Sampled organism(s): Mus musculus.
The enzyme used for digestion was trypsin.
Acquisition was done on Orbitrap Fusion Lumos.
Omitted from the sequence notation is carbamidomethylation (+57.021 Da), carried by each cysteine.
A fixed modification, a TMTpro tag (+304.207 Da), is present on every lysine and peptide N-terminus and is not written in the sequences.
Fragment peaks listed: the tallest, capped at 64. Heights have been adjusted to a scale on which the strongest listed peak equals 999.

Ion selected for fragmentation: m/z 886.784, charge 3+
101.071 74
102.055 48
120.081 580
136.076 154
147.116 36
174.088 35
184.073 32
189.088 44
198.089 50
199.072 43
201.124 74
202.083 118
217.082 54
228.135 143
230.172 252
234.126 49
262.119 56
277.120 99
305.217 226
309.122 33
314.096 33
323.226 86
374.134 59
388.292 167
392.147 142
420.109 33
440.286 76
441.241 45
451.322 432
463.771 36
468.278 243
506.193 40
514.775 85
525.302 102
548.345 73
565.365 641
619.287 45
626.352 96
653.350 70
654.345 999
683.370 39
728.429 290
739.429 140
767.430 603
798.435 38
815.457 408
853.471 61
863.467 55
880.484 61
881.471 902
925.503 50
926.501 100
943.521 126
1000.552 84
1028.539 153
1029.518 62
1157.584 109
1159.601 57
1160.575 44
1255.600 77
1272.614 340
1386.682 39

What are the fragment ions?
imm. Q	101.071
imm. E	102.055
imm. F	120.081
imm. Y	136.076
internal NS-CO	174.088
internal NS-H2O	184.073
internal SE-CO	189.088
internal SE-H2O	199.072
internal NS	202.083
internal SE	217.082
internal IN	228.135
internal NF-CO	234.126
internal NF	262.119
internal FE	277.120
intact tag	305.217
internal FED-H2O	374.134
internal FED	392.147
a1	440.286
y1	451.322
b1	468.278
internal NFED	506.193
b2	525.302
y2	565.365
a3	626.352
b3	654.345
y3	728.429
b4	767.430
y4-NH3	798.435
y4	815.457
b5-H2O	863.467
b5	881.471
y5-H2O	925.503
y5-NH3	926.501
y5	943.521
a6	1000.552
b6	1028.539
b7	1157.584
y7	1159.601
b8	1272.614

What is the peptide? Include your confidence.
1) YGEINFEDLNSEQSYNK (99%)